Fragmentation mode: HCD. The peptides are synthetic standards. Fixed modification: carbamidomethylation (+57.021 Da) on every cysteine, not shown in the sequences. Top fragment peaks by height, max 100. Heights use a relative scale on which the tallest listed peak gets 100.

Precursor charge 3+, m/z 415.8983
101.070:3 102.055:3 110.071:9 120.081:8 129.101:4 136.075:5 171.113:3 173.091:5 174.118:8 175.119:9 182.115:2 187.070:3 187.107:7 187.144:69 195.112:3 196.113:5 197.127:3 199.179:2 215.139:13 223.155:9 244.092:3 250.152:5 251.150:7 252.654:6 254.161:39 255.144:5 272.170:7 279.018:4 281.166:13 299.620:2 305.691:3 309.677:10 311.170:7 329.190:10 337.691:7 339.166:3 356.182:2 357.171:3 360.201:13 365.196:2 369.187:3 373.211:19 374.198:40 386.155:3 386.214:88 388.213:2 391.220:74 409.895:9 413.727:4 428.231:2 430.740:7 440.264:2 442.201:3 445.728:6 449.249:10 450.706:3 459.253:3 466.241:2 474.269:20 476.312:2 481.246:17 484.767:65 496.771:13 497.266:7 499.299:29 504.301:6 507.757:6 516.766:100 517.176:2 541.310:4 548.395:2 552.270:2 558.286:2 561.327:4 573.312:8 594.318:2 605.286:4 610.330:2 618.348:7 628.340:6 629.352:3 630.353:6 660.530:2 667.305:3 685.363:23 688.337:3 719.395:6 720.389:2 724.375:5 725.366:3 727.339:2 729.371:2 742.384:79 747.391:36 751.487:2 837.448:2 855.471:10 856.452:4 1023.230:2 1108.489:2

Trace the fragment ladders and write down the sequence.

Since the precursor at m/z 415.8983 has charge 3+, its neutral mass is 1244.673 Da.

For the y series, read from the C-terminus and start from water plus a proton (19.018):
y1 175.119: +156.101 = R
y2 272.170: +97.051 = P
y3 329.190: +57.020 = G
y4 386.214: +57.024 = G
y5 499.299: +113.085 = L/I
y6 628.340: +129.041 = E
y7 685.363: +57.023 = G
y8 742.384: +57.021 = G
y9 855.471: +113.087 = L/I
Remaining mass between the last y ion and MH+: 390.21 = a gap, not read here

b ions in order from the N-terminus, measured from a proton (1.007):
b2 254.161: +253.154 = a gap that could be P + R
b3 391.220: +137.059 = H
b4 504.301: +113.081 = L/I
b5 561.327: +57.026 = G
b6 618.348: +57.021 = G
b7 747.391: +129.043 = E

So far the sequence reads [253.154]HLGGELGGPR, with masses in place of the unread parts. I and L are not distinguished.

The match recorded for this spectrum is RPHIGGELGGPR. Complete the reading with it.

Gap 253.154 -> RP (253.154)
Calculated mass 1244.674 Da; observed 1244.673 Da.

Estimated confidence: 99%
Explained peaks:
immonium E 102.06
immonium H 110.07
internal-IG 171.11
y1 175.12
internal-GE 187.07
b3-H2O^2 187.11
b3^2 196.11
internal-HI-CO 223.16
internal-GGE 244.09
y5^2 250.15
internal-HI 251.15
b4^2 252.65
b2 254.16
y2-NH3 255.14
y2 272.17
b5^2 281.17
b6^2 309.68
y3 329.19
b7-H2O^2 365.20
y4-NH3 369.19
b3-H2O 373.21
b7^2 374.20
y4 386.21
b3 391.22
parent-H2O^3 409.90
y9^2 428.23
b8^2 430.74
b9^2 459.25
y10^2 496.77
y5 499.30
b4 504.30
b5 561.33
y6-H2O 610.33
b6 618.35
y6 628.34
y7 685.36
a7 719.40
y8-H2O 724.38
y8-NH3 725.37
b7-H2O 729.37
y8 742.38
b7 747.39
y9-H2O 837.45
y9 855.47